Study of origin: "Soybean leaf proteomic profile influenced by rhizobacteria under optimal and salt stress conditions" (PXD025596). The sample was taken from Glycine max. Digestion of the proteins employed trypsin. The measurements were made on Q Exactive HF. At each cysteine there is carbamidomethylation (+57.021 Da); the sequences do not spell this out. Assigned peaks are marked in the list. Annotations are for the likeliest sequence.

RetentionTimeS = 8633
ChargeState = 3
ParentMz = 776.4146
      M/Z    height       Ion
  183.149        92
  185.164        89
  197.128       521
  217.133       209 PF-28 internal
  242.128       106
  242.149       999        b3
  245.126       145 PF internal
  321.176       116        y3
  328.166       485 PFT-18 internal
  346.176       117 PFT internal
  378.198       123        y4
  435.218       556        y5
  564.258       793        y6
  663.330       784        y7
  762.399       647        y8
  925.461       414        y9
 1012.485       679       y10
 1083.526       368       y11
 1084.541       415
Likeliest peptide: AAVLGFVGAPFTLASYVVEGGSSK (probable, 90%)
Molecular formula: C108H167N25O32
Theoretical neutral mass: 2326.2209 Da
Backbone bonds with an ion: 10 of 23
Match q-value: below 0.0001
Measured neutral mass: 2326.222 Da